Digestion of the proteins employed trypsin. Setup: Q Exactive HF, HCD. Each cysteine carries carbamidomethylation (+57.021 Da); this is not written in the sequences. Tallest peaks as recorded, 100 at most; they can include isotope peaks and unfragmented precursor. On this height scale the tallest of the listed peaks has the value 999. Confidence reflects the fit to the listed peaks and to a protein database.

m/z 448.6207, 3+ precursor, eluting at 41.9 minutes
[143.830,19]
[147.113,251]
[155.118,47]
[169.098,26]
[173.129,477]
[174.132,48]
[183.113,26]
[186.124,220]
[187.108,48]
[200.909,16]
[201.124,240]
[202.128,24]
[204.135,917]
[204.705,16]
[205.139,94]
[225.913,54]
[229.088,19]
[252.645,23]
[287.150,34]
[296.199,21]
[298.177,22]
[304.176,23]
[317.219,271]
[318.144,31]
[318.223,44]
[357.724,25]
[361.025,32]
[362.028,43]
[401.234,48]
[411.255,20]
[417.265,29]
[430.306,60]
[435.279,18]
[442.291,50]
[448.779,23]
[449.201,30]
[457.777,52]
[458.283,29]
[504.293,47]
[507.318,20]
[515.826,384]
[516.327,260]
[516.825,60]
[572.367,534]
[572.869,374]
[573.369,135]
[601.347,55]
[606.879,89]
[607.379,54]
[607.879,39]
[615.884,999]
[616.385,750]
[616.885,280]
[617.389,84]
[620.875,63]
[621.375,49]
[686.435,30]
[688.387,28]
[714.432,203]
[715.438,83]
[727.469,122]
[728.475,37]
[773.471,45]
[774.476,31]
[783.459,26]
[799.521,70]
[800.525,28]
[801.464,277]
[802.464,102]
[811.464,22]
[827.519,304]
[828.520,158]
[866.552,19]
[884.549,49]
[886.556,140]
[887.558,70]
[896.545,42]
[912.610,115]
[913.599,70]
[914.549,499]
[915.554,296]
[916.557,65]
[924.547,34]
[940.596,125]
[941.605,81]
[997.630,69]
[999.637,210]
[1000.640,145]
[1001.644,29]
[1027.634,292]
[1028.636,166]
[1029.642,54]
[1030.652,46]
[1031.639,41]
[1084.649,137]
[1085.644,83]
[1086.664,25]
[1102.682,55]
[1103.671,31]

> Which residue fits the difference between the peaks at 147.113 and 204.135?
It works out to 57.022, which fits glycine (G) (residue mass 57.021).

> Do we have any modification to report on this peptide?
No.

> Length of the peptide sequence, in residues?
It has 12 residues.

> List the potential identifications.
LSIFRPSLLIGK, probability 99%

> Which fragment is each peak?
147.113 (y1), 204.135 (y2), 317.219 (y3), 430.306 (y4), 727.469 (y7), 442.291 (y8^2), 515.826 (y9^2), 572.367 (y10^2), 615.884 (y11^2), 201.124 (b2), 714.432 (b6), 357.724 (b6^2), 801.464 (b7), 401.234 (b7^2), 914.549 (b8), 457.777 (b8^2), 1027.634 (b9), 186.124 (y2-H2O), 187.108 (y2-NH3), 866.552 (y8-NH3), 507.318 (y9-NH3^2), 606.879 (y11-H2O^2), 183.113 (b2-H2O), 296.199 (b3-H2O), 783.459 (b7-H2O), 896.545 (b8-H2O), 173.129 (a2), 686.435 (a6), 773.471 (a7), 886.556 (a8), 999.637 (a9), 298.177 (internal-PSL), 304.176 (internal-FR), 417.265 (internal-IFR), 504.293 (internal-SIFR), 174.132 (a2 isotope), 202.128 (b2 isotope), 205.139 (y2 isotope), 318.223 (y3 isotope), 516.327 (y9^2 isotope), 516.825 (y9^2 2nd isotope), 572.869 (y10^2 isotope), 573.369 (y10^2 2nd isotope), 607.379 (y11-H2O^2 isotope), 607.879 (y11-H2O^2 2nd isotope), 616.385 (y11^2 isotope), 616.885 (y11^2 2nd isotope), 617.389 (y11^2 3rd isotope), 715.438 (b6 isotope), 728.475 (y7 isotope), 774.476 (a7 isotope), 802.464 (b7 isotope), 887.558 (a8 isotope), 915.554 (b8 isotope), 916.557 (b8 2nd isotope), 1000.640 (a9 isotope), 1001.644 (a9 2nd isotope), 1028.636 (b9 isotope), 1029.642 (b9 2nd isotope), 1030.652 (b9 3rd isotope)

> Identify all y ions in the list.
y1, y2, y3, y4, y7, y8, y9, y10 and y11.

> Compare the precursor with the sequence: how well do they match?
Compared with the calculated m/z (448.6185), the error amounts to +4.9 ppm.

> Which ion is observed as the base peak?
m/z 615.884, ion y11^2, the last 11 residues (SIFRPSLLIGK), charge 2+.